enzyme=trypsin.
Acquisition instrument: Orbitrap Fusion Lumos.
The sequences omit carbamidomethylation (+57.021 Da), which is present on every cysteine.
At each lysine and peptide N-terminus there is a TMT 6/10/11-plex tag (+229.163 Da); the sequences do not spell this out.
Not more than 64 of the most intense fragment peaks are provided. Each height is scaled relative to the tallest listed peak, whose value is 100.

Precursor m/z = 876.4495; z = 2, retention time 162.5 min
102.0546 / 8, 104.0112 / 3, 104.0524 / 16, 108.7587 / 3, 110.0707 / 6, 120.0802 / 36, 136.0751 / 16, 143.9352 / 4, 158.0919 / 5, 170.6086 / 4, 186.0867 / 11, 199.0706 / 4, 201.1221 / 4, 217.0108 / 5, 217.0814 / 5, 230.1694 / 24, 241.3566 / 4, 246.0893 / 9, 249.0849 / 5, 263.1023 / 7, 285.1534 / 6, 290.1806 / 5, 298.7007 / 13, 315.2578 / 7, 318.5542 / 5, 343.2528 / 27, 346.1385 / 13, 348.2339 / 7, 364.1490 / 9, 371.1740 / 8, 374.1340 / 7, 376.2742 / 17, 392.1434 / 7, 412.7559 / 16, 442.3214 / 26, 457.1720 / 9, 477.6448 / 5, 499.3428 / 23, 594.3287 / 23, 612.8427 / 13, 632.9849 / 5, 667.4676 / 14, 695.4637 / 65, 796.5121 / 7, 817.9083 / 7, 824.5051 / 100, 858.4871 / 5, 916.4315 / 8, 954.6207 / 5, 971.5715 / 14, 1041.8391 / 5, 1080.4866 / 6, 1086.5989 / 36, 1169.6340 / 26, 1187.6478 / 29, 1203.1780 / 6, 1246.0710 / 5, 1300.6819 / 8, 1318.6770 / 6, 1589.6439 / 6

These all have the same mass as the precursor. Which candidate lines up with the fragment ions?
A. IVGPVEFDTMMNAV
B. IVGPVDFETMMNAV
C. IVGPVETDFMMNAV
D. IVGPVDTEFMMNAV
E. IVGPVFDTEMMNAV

A fits best.

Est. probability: 0.99
Interpreted peaks:
b1 343.2528
b2 442.3214
b3 499.3428
b5 695.4637
b6 824.5051
b7 971.5715
b8 1086.5989
b9 1187.6478
b10 1318.6770
y3-H2O 285.1534
b9-H2O 1169.6340
b10-H2O 1300.6819
a1 315.2578
a5 667.4676
a6 796.5121
internal-NA-CO 158.0919
internal-NA 186.0867
internal-DT-H2O 199.0706
internal-DT 217.0814
internal-MN 246.0893
internal-FD 263.1023
internal-FDT-H2O 346.1385
internal-FDT 364.1490
internal-EFD-H2O 374.1340
internal-EFD 392.1434
imm. E 102.0546
imm. M 104.0524
imm. F 120.0802
intact tag 230.1694